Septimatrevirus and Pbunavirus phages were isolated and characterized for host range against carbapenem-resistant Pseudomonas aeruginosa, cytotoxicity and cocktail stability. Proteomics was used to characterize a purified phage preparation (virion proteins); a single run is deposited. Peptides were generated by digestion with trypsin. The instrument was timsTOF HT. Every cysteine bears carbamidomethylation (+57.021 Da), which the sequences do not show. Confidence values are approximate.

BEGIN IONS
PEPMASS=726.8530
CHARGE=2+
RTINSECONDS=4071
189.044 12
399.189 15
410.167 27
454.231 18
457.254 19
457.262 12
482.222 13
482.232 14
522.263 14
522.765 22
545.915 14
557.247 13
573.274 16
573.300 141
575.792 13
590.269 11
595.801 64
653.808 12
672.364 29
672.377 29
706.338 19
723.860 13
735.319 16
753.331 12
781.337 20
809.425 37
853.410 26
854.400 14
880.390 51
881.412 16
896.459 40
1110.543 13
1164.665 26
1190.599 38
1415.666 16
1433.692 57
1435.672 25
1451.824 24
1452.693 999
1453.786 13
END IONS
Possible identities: {"FDFFSHVPEATR": "99%"}
Molecular formula: C68H93N17O19; Monoisotopic mass: 1451.6834 Da; Precursor mass error: +5.6 ppm; Intensity explained: 76%; Cleavages seen: 6 of 11; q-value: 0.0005; Neutral mass: 1451.691 Da
Fragment matches: 399.189 [internal-PEAT] | 410.167 [b3] | 522.263 [y9^2+] | 557.247 [b4] | 573.300 [y5] | 595.801 [y10^2+] | 672.364 [y6] | 753.331 [a6] | 781.337 [b6] | 809.425 [y7] | 880.390 [b7] | 896.459 [y8] | 1190.599 [y10] | 1452.693 [prec]